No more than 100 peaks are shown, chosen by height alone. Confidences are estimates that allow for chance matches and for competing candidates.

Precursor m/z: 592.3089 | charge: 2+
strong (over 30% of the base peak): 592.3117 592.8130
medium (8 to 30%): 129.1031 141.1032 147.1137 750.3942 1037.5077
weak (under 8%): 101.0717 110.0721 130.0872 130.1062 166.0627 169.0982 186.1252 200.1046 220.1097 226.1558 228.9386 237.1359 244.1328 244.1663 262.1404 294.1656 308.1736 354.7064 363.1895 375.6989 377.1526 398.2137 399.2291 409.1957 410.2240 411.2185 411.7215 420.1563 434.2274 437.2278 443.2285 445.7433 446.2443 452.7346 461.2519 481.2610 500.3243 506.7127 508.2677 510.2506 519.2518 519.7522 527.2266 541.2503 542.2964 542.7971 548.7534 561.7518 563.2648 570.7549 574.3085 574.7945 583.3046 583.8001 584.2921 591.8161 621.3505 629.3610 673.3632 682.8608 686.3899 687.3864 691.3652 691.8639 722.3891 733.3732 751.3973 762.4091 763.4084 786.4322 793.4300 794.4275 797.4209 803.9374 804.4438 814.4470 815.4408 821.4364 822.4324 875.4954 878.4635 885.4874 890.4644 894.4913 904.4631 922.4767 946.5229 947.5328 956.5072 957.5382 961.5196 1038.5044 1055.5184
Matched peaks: 147.1137: y1 +K | 262.1404: y2 +D | 363.1895: y3 +T | 434.2274: y4 +A | 563.2648: y5 +E | 294.1656: b2 +HR | 409.1957: b3 +D | 508.2677: b4 +V | 621.3505: b5 +L | 750.3942: b6 +E | 375.6989: b6²⁺ | 821.4364: b7 +A | 411.2185: b7²⁺ | 922.4767: b8 +T | 1037.5077: b9 +D | 519.2518: b9²⁺ | 129.1031: y1-H2O | 130.0872: y1-NH3 | 244.1328: y2-H2O | 733.3732: b6-NH3 | 904.4631: b8-H2O | 452.7346: b8-H2O²⁺ | 510.2506: b9-H2O²⁺ | 793.4300: a7 | 583.3046: prec-H2O²⁺ | 592.3117: prec²⁺ | 110.0721: imm(H) | 130.1062: y1-H2O iso1 | 411.7215: b7²⁺ iso1 | 519.7522: b9²⁺ iso1 | 592.8130: prec²⁺ iso1 | 751.3973: b6 iso1 | 794.4275: a7 iso1 | 822.4324: b7 iso1 | 1038.5044: b9 iso1
Candidate sequences: {"HRDVLEATDK": "firm"}
Modified residues: none | Formula: C49H82N16O18 | Theoretical neutral mass: 1182.5993 Da | Precursor error: +3.3 ppm | Matched intensity: 60% | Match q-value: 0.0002 | Measured neutral mass: 1182.603 Da | Order not shown by the fragments: H1-R2

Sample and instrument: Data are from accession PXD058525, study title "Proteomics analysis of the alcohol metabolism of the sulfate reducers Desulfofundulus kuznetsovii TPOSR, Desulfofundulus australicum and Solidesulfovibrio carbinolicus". Digestion: trypsin. Spectra from Orbitrap Exploris 480, fragmentation method HCD.